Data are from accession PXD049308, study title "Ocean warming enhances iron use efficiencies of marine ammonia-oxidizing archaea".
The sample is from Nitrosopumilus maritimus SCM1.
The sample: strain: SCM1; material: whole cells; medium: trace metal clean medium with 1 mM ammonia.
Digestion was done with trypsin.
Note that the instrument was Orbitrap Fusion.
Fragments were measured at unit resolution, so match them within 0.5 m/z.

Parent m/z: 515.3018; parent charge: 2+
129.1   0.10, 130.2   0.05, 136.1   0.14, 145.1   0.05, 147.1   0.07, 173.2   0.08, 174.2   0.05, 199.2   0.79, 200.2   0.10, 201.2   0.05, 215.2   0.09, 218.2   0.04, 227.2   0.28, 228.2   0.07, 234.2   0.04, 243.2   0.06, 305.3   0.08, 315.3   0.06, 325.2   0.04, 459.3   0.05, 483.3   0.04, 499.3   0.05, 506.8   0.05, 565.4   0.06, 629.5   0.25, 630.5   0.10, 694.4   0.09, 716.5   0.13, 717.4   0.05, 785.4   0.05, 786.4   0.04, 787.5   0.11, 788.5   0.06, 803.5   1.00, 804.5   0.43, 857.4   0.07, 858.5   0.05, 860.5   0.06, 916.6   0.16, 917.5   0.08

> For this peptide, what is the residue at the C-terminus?
That is lysine (K).

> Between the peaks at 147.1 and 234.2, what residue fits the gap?
That is a gap of 87.1, so it matches serine (S) (residue mass 87.0).

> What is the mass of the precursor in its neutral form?
1028.589 Da; that is (m/z − 1.00728) times 2.

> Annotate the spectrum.
147.1	y1
234.2	y2
305.3	y3
629.5	y6
315.3	y6++
716.5	y7
803.5	y8
916.6	y9
227.2	b2
129.1	y1-H2O
785.4	y8-H2O
199.2	a2
630.5	y6 M+1
717.4	y7 M+1
804.5	y8 M+1
917.5	y9 M+1

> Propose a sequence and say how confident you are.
{"LLSSPNIASK": "high"}